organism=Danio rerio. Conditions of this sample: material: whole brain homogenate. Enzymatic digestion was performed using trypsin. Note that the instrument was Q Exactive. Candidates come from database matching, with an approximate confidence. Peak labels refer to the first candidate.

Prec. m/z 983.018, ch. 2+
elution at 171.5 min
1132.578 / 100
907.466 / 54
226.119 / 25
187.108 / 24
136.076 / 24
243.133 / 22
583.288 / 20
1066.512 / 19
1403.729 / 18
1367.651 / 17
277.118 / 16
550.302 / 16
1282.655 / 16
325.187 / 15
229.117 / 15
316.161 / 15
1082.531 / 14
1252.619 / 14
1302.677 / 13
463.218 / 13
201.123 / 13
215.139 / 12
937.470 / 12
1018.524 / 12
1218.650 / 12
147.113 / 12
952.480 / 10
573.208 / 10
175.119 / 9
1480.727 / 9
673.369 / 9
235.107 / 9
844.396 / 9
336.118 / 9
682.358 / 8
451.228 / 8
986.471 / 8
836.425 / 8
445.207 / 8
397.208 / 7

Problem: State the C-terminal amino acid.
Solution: K = lysine.

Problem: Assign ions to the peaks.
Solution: 136.076 (immonium Y) | 147.113 (y1) | 187.108 (internal SV) | 201.123 (internal VT) | 226.119 (internal PQ) | 229.117 (internal VE) | 235.107 (b2) | 325.187 (internal PQV) | 445.207 (b4-H2O) | 451.228 (internal PQPQ) | 463.218 (b4) | 550.302 (internal PQPQV) | 583.288 (y4) | 682.358 (y5) | 907.466 (y7) | 1132.578 (y9) | 1302.677 (y11) | 1403.729 (y12)

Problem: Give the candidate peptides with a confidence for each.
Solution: FSVEVTGIPQPQVSWYK, 0.90

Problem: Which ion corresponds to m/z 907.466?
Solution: At m/z 907.466: y7, corresponding to the last 7 residues (PQVSWYK), charge 1+.

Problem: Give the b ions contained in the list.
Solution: b2 and b4.

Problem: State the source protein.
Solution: Titin isoform X1 (ttn.2, A0AC58GHF7), residues 2969 to 2985; the same sequence is also encoded elsewhere (other genes: 1).

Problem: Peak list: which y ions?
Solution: y1, y4, y5, y7, y9, y11 and y12.